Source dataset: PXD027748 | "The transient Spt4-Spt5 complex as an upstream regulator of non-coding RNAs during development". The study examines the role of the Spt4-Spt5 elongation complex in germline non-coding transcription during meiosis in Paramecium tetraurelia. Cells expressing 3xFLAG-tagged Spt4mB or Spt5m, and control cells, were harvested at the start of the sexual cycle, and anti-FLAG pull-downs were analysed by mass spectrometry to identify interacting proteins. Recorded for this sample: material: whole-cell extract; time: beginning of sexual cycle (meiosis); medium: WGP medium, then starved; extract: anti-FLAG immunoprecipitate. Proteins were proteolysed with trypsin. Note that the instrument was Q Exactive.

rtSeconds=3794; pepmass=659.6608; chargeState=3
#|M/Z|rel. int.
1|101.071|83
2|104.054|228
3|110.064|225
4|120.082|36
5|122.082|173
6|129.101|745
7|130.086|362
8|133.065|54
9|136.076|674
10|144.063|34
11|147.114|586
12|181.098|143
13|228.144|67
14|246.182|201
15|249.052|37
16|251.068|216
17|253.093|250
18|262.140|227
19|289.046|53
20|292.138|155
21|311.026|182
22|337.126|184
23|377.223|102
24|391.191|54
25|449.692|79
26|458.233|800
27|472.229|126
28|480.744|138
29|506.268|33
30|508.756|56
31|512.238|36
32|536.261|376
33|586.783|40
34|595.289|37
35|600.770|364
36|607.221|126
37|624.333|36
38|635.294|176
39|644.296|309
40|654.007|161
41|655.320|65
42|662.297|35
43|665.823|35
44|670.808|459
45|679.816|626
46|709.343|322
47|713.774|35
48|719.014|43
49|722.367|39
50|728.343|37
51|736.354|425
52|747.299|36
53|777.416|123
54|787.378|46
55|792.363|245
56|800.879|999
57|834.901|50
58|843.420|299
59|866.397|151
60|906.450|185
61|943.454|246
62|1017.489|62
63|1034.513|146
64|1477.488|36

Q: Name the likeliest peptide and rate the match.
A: YQFRNPHQESALEMVK
Confidence: almost certain

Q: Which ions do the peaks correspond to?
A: 101.071 [Q immonium], 104.054 [M immonium], 120.082 [F immonium], 129.101 [y1-H2O], 130.086 [y1-NH3], 136.076 [Y immonium], 147.114 [y1], 246.182 [y2], 377.223 [y3], 472.229 [b7²⁺], 506.268 [y4], 508.756 [y9-H2O²⁺], 536.261 [b8²⁺], 595.289 [b4], 600.770 [b9²⁺], 635.294 [b10-H2O²⁺], 644.296 [b10²⁺], 670.808 [b11-H2O²⁺], 679.816 [b11²⁺], 709.343 [b5], 736.354 [b12²⁺], 777.416 [y7], 792.363 [b13-NH3²⁺], 800.879 [b13²⁺], 834.901 [y14-NH3²⁺], 843.420 [y14²⁺], 866.397 [b14²⁺], 906.450 [y8], 943.454 [b7], 1017.489 [y9-NH3], 1034.513 [y9]

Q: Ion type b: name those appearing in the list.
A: b4, b5, b7, b8, b9, b10, b11, b12, b13 and b14.

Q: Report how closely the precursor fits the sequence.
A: The calculated m/z comes out at 659.6598, for an error of +1.6 ppm.